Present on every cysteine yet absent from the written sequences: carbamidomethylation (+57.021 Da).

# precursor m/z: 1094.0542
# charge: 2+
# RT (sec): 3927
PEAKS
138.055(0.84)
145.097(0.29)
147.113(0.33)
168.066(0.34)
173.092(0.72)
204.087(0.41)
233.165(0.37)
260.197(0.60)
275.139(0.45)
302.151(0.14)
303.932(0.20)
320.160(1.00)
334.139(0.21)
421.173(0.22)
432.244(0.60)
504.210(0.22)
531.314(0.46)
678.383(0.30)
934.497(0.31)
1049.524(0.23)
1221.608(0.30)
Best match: TAFISDFAITADGQAFVGDIK (prob. 99%)
PTMs: none; Chemical formula: C100H151N23O32; Calculated mass: 2186.0895 Da; Matched intensity: 67%; Cleavages seen: 10 of 20; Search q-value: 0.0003; From protein: Inter-alpha-trypsin inhibitor heavy chain H1 (ITIH1, A0A9L0S1S1); Protein positions: 93-113; Species: Equus caballus; Neutral mass: 2186.094 Da; Residues whose order the peaks leave open: T1-A2, I4-I9, T10-A11, G13-A15, G18-D19
Assigned peaks: 320.160 is b3 | 173.092 is b2 | 260.197 is y2 | 432.244 is y4 | 531.314 is y5 | 147.113 is y1 | 934.497 is y9 | 1221.608 is y12 | 678.383 is y6 | 145.097 is a2 | 1049.524 is y10 | 421.173 is internal SDFA | 334.139 is internal DFA | 302.151 is b3-18

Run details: Origin (species): Equus caballus. Experimental condition: material: synovial fluid; health: osteochondrosis; extract: ProteoMiner low-abundance protein enrichment, on-bead tryptic digest. Cleavage enzyme: trypsin. The spectra were recorded on Q Exactive.